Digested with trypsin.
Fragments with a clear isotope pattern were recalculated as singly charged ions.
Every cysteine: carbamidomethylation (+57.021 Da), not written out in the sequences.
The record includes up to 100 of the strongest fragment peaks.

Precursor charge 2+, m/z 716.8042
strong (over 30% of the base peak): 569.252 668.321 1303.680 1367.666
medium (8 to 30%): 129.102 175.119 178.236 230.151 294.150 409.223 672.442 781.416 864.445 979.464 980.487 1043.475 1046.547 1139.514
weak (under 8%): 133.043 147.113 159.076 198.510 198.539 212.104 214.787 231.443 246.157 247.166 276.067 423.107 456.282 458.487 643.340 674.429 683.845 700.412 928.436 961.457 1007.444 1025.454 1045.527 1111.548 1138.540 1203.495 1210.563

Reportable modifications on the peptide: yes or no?
The answer is yes: oxidation on M6.

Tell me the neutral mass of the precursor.
In daltons, 1431.594, from (m/z − 1.00728) × 2.

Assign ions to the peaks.
133.043 immonium C(cam) | 159.076 b2 | 175.119 y1 | 212.104 b3-H2O | 246.157 y2 | 409.223 y3 | 569.252 y4 | 668.321 y5 | 781.416 y6 | 864.445 y7-CH4SO | 928.436 y7 | 979.464 y8-CH4SO | 1025.454 y8-H2O | 1043.475 y8 | 1203.495 y9

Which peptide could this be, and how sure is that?
ASACDM[Oxidation]LVCYAR - 99%

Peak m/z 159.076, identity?
You are looking at b2 at m/z 159.076, which corresponds to the first 2 residues (AS), charge 1+.

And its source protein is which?
Importin-5 (LOC118262844, A0A2H1V8C6, Spodoptera frugiperda), residues 689 to 700; number of other genes with the same peptide: 2.